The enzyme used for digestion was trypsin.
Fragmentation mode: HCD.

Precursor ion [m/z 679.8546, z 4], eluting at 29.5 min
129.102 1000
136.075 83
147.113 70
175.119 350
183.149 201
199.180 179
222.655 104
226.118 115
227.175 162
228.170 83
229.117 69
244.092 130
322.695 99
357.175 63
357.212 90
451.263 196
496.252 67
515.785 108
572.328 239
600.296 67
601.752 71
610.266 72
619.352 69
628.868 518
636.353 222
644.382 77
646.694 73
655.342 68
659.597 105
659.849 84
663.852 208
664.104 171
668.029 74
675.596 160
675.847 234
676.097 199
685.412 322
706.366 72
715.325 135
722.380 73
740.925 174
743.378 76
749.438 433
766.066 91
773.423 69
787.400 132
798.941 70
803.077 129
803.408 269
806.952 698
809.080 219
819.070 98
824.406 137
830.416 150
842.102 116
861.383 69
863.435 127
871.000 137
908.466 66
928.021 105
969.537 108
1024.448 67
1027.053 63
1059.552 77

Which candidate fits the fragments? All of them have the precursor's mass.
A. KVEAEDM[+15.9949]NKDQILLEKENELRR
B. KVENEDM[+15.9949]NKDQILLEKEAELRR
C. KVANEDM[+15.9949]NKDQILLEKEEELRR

Answer: B

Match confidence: 0.99
Fragment matches:
175.119 → y(1)
222.655 → y(3)++
644.382 → y(5)
322.695 → y(5)++
773.423 → y(6)
451.263 → y(7)++
515.785 → y(8)++
572.328 → y(9)++
628.868 → y(10)++
685.412 → y(11)++
749.438 → y(12)++
806.952 → y(13)++
871.000 → y(14)++
928.021 → y(15)++
668.029 → y(16)+++
706.366 → y(17)+++
787.400 → y(19)+++
830.416 → y(20)+++
863.435 → y(21)+++
228.170 → b(2)
357.212 → b(3)
600.296 → b(5)
715.325 → b(6)
610.266 → b(10)++
740.925 → y(12)-NH3++
601.752 → b(10)-NH3++
663.852 → prec-CH4SO++++
675.596 → prec-NH3++++
199.180 → internal-IL-CO
227.175 → internal-IL
229.117 → internal-VE
244.092 → internal-EN
357.175 → internal-DQI
664.104 → prec-CH4SO++++ isotope
675.847 → prec-NH3++++ isotope
676.097 → prec-NH3++++ 2nd isotope